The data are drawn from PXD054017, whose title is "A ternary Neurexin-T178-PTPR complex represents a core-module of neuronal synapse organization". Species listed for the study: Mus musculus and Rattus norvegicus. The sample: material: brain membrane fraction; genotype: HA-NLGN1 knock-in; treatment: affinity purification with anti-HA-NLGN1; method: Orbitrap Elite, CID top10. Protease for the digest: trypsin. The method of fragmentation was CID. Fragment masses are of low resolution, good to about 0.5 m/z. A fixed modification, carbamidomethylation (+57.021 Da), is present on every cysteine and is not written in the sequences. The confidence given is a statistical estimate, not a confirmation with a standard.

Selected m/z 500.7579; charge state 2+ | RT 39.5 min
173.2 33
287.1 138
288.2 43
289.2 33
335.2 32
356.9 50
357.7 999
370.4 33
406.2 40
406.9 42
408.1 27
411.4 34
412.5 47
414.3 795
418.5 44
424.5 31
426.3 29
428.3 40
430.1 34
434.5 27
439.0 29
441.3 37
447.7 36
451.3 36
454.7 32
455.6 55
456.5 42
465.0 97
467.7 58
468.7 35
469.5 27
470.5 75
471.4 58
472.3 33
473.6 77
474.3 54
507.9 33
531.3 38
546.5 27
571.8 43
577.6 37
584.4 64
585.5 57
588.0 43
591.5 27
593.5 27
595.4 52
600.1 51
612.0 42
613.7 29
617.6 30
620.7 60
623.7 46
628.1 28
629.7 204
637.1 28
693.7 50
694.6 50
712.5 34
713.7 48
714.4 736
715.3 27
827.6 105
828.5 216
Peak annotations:
- 287.1: b2
- 357.7: y7²⁺
- 414.3: y8²⁺
- 546.5: y5
- 617.6: y6
- 712.5: b6
- 714.4: y7
- 715.3: y7 M+1
- 827.6: y8
Proposed sequence: [Acetyl]-MLPAQEAAK (very likely, 95%)
Mods: acetylation on the N-terminus
Elemental formula: C43H73N11O14S
Theoretical neutral mass: 999.5059 Da
Matched intensity: 52%
Cleavages seen: 5 of 8
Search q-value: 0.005
Precursor neutral mass: 999.501 Da